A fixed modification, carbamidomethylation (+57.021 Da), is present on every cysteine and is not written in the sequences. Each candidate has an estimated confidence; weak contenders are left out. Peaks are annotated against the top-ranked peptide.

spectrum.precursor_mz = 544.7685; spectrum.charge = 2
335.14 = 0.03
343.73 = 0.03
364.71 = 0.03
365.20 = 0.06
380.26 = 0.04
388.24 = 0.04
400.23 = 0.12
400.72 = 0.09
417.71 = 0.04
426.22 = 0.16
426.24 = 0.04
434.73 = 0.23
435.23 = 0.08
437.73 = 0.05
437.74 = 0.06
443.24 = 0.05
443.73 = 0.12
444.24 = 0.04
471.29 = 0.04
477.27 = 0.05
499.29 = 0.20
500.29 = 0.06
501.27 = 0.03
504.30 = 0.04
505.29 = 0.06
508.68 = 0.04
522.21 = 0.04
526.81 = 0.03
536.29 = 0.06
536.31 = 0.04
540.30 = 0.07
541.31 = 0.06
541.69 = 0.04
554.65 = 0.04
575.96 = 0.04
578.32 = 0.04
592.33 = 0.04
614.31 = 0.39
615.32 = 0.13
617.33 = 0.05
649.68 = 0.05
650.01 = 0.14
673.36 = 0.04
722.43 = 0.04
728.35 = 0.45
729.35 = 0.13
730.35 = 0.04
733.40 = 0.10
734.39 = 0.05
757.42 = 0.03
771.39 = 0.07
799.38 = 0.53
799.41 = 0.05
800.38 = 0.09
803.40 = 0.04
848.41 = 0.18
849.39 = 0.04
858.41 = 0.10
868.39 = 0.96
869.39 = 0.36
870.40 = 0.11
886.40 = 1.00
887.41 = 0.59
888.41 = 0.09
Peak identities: 400.23: b3 +RQD; 499.29: b4 +V; 614.31: b5 +D; 728.35: b6 +N; 799.38: b7 +A; 886.40: b8 +S; 443.73: b8^2; 868.39: b8-H2O; 471.29: a4; 771.39: a7; 858.41: a8; 500.29: b4+i; 615.32: b5+i; 729.35: b6+i; 869.39: b8-H2O+i; 887.41: b8+i
Call: RQDVDNASLA
Match confidence: very strong, 99%
Close rivals: n/a
PTMs: none
Precursor mass error: -3.1 ppm
Bonds covered: 6 of 9
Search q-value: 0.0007
Protein: Vimentin (VIM, P08670)
Protein positions: 207-216
Protein's organism: Homo sapiens
Order not shown by the fragments: R1-D3, L9-A10

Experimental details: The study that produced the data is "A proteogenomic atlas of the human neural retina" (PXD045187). The sample was obtained from Homo sapiens. The protease here was chymotrypsin. Measured on timsTOF Pro 2. Fragments were measured at unit resolution, so match them within 0.5 m/z.